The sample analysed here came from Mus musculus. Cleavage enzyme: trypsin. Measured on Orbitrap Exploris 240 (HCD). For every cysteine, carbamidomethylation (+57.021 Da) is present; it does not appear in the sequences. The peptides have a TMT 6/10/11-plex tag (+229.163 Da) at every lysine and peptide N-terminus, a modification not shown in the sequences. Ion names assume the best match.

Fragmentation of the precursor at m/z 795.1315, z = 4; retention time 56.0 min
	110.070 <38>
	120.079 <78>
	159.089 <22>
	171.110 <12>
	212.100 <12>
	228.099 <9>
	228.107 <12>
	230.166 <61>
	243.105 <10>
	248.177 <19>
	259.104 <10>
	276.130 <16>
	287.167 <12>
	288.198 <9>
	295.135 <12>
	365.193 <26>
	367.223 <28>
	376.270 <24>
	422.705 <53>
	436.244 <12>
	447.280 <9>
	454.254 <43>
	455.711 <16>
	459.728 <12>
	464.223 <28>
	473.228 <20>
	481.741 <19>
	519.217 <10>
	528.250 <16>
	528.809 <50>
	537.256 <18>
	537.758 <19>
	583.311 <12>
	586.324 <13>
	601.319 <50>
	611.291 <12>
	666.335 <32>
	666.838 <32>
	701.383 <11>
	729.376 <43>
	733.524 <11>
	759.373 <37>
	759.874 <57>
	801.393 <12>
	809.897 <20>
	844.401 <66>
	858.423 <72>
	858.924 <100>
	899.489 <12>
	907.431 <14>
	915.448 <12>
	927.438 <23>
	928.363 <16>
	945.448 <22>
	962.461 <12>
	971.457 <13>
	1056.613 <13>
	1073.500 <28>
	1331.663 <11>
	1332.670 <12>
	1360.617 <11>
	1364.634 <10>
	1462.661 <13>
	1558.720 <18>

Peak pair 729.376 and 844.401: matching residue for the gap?
The gap amounts to 115.025; the matching residue is aspartate (D) at residue mass 115.027.

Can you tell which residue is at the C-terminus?
It is lysine (K).

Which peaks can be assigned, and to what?
376.270 [y1]; 733.524 [y2]; 447.280 [y3 2+]; 1056.613 [y4]; 528.809 [y4 2+]; 586.324 [y5 2+]; 1331.663 [y6]; 666.335 [y6 2+]; 759.373 [y7 2+]; 809.897 [y8 2+]; 858.423 [y9 2+]; 915.448 [y10 2+]; 367.223 [b1]; 454.254 [b2]; 601.319 [b3]; 729.376 [b4]; 365.193 [b4 2+]; 844.401 [b5]; 422.705 [b5 2+]; 945.448 [b6]; 473.228 [b6 2+]; 1073.500 [b7]; 537.256 [b7 2+]; 1462.661 [b10]; 436.244 [b2-H2O]; 583.311 [b3-H2O]; 927.438 [b6-H2O]; 464.223 [b6-H2O 2+]; 528.250 [b7-H2O 2+]; 701.383 [a4]; 212.100 [int NP]; 243.105 [int QN]; 276.130 [int FQ]; 110.070 [immonium H]; 120.079 [immonium F]; 159.089 [immonium W]; 230.166 [cleaved tag]; 537.758 [b7 2+ isotope]; 666.838 [y6 2+ isotope]; 759.874 [y7 2+ isotope]; 858.924 [y9 2+ isotope]; 1332.670 [y6 isotope]

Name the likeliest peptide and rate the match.
HSFQDTQFQNPTWCDYCKK
Confidence in the match: 99%

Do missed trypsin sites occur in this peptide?
Yes, 1: after K18.

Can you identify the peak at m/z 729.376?
Assignment for m/z 729.376: b4, i.e. the first 4 residues (HSFQ), charge 1+.